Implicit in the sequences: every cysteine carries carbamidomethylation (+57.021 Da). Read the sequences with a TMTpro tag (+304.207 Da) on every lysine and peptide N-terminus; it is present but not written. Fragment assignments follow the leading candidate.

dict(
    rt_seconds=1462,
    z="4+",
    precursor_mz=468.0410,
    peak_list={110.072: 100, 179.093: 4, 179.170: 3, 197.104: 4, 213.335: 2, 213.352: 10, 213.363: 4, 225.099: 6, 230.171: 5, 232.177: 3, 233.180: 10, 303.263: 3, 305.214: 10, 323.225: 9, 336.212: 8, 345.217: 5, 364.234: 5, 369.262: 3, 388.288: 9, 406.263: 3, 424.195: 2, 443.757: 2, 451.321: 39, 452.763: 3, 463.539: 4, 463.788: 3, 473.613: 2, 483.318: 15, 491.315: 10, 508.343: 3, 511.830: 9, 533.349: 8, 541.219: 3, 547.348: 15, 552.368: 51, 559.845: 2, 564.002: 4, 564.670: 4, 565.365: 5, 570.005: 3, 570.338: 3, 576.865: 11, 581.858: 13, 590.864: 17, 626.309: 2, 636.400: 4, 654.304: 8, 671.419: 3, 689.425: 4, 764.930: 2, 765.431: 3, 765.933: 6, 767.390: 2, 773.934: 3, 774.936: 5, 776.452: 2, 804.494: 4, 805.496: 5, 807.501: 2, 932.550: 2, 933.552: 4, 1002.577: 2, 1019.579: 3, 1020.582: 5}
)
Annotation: 451.32 is y1, 552.37 is y2, 689.43 is y3, 345.22 is y3^2, 776.45 is y4, 452.76 is y6^2, 369.26 is b1^2, 483.32 is b3^2, 511.83 is b4^2, 547.35 is b5^2, 590.86 is b6^2, 473.61 is b8^3, 671.42 is y3-18, 336.21 is y3-18^2, 443.76 is y6-18^2, 581.86 is b6-18^2, 463.54 is parent-18^4, 463.79 is parent-17^4, 197.10 is SH-28 internal, 225.10 is SH internal, 110.07 is imm. H, 305.21 is tag ion
Proposed sequence: KLDGASHTK 0.99
Mods: only the fixed ones
Chemical formula: C64[13C]21H144N16[15N]6O23
Explained intensity: 62%
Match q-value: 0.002
Species: Homo sapiens
Precursor neutral mass: 1868.135 Da

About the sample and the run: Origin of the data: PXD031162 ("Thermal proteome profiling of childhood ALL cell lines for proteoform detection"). Sample origin: Homo sapiens. Experimental condition: material: cells; health: childhood B cell precursor acute lymphoblastic leukemia; extract: soluble protein after heat treatment; fraction: 55. Digestion enzyme: trypsin. Setup: Q Exactive HF, HCD.